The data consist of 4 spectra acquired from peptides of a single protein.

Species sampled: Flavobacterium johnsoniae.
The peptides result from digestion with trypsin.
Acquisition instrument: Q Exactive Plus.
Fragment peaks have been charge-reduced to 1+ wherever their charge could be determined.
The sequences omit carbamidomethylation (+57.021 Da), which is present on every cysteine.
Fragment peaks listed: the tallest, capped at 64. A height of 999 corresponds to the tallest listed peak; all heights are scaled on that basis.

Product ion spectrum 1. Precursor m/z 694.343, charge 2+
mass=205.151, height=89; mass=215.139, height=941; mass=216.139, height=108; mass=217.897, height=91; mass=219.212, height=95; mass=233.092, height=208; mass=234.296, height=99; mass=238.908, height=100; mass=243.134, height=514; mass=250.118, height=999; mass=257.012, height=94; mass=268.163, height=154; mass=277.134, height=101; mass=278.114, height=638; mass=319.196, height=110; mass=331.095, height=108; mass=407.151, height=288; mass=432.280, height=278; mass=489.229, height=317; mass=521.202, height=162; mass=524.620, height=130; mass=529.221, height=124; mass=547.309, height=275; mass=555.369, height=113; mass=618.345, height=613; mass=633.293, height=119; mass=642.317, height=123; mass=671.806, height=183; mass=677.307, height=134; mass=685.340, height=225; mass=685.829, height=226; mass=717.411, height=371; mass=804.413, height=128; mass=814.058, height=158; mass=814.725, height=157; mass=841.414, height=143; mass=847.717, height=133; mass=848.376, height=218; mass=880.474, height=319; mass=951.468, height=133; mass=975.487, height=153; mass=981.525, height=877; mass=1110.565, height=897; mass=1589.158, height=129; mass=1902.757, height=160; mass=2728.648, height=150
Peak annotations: 319.196 -> y3, 432.280 -> y4, 547.309 -> y5, 618.345 -> y6, 717.411 -> y7, 880.474 -> y8, 981.525 -> y9, 1110.565 -> y10, 278.114 -> b2, 407.151 -> b3, 250.118 -> a2, 685.340 -> precursor-H2O^2, 685.829 -> precursor-NH3^2, 215.139 -> internal-IT
Proposed peptides:
1) NYETYVAN(deam)ITAK (secure)

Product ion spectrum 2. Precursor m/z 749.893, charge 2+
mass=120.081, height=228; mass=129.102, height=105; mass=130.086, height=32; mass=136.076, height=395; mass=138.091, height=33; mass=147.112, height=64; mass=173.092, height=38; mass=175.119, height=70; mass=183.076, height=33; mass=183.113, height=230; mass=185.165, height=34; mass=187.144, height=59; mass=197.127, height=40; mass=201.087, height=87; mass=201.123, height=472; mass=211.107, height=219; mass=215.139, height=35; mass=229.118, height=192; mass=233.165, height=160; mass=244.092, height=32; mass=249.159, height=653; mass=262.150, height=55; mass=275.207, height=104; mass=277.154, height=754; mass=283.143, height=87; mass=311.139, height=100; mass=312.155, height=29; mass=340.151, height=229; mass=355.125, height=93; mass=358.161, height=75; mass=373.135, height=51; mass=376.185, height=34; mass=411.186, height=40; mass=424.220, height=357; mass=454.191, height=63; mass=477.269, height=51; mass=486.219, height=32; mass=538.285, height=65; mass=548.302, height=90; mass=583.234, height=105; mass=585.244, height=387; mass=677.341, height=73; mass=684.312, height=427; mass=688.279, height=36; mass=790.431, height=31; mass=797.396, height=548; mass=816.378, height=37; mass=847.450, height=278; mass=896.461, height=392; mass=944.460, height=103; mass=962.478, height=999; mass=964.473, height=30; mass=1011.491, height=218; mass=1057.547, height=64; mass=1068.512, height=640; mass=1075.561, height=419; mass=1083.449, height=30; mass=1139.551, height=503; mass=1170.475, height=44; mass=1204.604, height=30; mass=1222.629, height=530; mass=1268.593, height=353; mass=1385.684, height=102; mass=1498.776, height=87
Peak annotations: 147.112 -> y1, 275.207 -> y2, 477.269 -> y4, 548.302 -> y5, 677.341 -> y6, 790.431 -> y7, 847.450 -> y8, 962.478 -> y9, 1075.561 -> y10, 538.285 -> y10^2, 1222.629 -> y11, 1385.684 -> y12, 277.154 -> b2, 424.220 -> b3, 129.102 -> y1-H2O, 130.086 -> y1-NH3, 944.460 -> y9-H2O, 1057.547 -> y10-H2O, 249.159 -> a2, 1498.776 -> precursor, 173.092 -> internal-EA-CO, 183.076 -> internal-EA-H2O, 201.087 -> internal-EA, 201.123 -> internal-LN(deam)-CO, 229.118 -> internal-LN(deam), 283.143 -> internal-YF-CO, 311.139 -> internal-YF, 376.185 -> internal-FLN(deam), 120.081 -> immonium F, 136.076 -> immonium Y
Proposed peptides:
1) IYFLN(deam)GIEASDKK (secure)

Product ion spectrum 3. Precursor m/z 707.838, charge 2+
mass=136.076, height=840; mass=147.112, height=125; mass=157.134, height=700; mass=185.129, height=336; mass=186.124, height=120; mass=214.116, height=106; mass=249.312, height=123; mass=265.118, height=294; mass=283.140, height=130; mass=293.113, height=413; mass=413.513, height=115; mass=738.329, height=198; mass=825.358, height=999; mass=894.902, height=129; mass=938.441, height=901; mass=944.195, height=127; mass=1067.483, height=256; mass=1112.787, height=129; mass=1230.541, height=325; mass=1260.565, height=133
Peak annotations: 147.112 -> y1, 738.329 -> y7, 825.358 -> y8, 938.441 -> y9, 1067.483 -> y10, 1230.541 -> y11, 185.129 -> b2, 157.134 -> a2, 265.118 -> internal-YE-CO, 293.113 -> internal-YE, 136.076 -> immonium Y
Proposed peptides:
1) AIYELSSSNSESK (secure)

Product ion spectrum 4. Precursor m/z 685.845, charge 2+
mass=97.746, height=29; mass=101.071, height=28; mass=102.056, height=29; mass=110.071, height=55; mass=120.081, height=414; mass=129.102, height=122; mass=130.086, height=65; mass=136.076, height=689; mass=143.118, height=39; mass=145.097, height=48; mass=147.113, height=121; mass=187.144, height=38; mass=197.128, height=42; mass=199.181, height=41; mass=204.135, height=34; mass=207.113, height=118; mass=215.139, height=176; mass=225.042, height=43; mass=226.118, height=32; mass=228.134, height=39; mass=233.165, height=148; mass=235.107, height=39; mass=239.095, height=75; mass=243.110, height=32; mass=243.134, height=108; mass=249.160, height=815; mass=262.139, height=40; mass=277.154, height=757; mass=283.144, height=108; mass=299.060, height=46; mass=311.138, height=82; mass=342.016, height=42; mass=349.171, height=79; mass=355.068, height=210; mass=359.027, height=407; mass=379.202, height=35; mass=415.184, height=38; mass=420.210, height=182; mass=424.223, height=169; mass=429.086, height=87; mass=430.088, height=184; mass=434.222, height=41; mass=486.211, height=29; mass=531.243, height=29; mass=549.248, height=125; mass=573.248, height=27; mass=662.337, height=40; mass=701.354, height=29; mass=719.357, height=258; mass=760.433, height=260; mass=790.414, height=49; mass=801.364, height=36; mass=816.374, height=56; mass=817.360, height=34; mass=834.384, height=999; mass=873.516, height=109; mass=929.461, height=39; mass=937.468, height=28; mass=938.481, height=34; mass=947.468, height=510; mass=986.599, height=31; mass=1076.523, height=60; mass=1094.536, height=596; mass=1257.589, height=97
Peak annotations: 147.113 -> y1, 262.139 -> y2, 349.171 -> y3, 420.210 -> y4, 549.248 -> y5, 662.337 -> y6, 719.357 -> y7, 834.384 -> y8, 947.468 -> y9, 1094.536 -> y10, 1257.589 -> y11, 277.154 -> b2, 424.223 -> b3, 129.102 -> y1-H2O, 130.086 -> y1-NH3, 531.243 -> y5-H2O, 816.374 -> y8-H2O, 817.360 -> y8-NH3, 929.461 -> y9-H2O, 1076.523 -> y10-H2O, 249.160 -> a2, 215.139 -> internal-IE-CO, 243.134 -> internal-IE, 283.144 -> internal-YF-CO, 311.138 -> internal-YF, 415.184 -> internal-N(deam)GIE, 102.056 -> immonium E, 120.081 -> immonium F, 136.076 -> immonium Y
Proposed peptides:
1) IYFLN(deam)GIEASDK (secure)

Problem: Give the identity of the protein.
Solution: Tetratricopeptide repeat-containing protein (SAMN05444388_1117, A0A1M5T6F1).

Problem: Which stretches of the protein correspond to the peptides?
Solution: IYFLNGIEASDK (74-85), IYFLNGIEASDKK (74-86), AIYELSSSNSESK (404-416), NYETYVANITAK (487-498).

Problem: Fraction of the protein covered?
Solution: The sequence coverage is 38 of 556 residues, equal to 7%.